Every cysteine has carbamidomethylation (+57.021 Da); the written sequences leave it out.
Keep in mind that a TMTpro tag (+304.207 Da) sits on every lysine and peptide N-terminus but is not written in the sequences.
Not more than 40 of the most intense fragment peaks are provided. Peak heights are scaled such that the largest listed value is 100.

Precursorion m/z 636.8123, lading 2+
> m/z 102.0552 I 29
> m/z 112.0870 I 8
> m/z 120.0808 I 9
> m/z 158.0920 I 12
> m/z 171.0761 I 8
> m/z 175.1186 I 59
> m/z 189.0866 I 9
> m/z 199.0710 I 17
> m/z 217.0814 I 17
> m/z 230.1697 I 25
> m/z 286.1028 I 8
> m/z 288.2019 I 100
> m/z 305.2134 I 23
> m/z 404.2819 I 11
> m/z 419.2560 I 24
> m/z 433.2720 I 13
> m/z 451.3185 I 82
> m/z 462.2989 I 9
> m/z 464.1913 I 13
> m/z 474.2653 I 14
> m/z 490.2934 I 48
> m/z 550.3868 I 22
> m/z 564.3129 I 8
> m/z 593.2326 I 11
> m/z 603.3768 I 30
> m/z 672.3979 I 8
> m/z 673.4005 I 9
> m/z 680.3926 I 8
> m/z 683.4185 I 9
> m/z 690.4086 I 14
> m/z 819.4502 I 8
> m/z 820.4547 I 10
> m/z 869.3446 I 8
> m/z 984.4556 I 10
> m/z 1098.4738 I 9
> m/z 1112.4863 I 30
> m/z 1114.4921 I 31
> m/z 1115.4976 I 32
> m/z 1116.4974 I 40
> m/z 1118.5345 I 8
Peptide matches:
1. VFEECER - confident
Mods: only the fixed ones; Formula: C48[13C]7H86N12[15N]2O18S; Theoretical neutral mass: 1271.6141 Da; Mass error: -3.2 ppm; Explained intensity: 23%; Precursor neutral mass: 1271.610 Da; Order taken from the database: F2-E3, C5-E6
Marked peaks: 175.1186: y1 +R, 464.1913: y3 +CE, 593.2326: y4 +E, 869.3446: y6 +FE, 404.2819: b1 +V, 680.3926: b3 +FE, 158.0920: y1-NH3, 102.0552: imm(E), 112.0870: imm(R-NH3), 120.0808: imm(F), 305.2134: whole tag

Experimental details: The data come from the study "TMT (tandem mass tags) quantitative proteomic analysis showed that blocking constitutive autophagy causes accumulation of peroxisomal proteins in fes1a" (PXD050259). In terms of species, the sample is from Arabidopsis thaliana. Experimental condition: material: seedlings; medium: MS solid medium. The peptides come from proteins digested with trypsin. How were the spectra acquired? On Q Exactive HF, using HCD.